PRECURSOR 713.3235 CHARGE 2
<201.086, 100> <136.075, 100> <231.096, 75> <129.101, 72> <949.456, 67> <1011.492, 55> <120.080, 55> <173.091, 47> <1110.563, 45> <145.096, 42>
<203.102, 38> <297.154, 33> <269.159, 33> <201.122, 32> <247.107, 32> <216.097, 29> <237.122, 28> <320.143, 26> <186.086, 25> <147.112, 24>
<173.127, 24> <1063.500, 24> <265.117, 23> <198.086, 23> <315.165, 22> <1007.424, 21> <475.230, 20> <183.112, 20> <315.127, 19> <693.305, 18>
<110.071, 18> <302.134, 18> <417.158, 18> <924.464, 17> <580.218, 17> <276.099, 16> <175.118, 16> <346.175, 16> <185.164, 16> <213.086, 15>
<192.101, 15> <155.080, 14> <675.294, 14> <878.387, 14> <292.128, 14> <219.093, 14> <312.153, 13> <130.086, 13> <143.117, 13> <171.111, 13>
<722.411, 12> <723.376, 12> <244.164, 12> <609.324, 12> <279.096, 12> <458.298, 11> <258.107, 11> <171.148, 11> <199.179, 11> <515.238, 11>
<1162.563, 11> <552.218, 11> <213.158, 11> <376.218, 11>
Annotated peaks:
- 219.093: y2 +EA
- 320.143: y3 +T
- 173.091: b2 +TA
- 302.134: b3 +E
- 417.158: b4 +D
- 580.218: b5 +Y
- 693.305: b6 +L
- 878.387: b8 +GQ
- 1007.424: b9 +E
- 201.086: y2-H2O
- 155.080: b2-H2O
- 675.294: b6-H2O
- 145.096: a2
- 315.127: int. GQE
- 136.075: immonium Y
Proposed peptide: TAEDYLGQEVTEA
Chance of being right: 99%
Also possible: nothing close
Modified residues: none | Theoretical neutral mass: 1424.6307 Da | Precursor mass error: +1.2 ppm | Explained intensity: 30% | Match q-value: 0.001 | Specificity: one end was not made by the enzyme

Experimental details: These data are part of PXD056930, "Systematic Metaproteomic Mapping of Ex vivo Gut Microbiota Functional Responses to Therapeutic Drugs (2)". Conditions of this sample: organism: human gut metagenome; material: feces (ex vivo cultured gut microbiota). Digestion: trypsin. Fragment spectra were generated by HCD and measured on Orbitrap Exploris 480.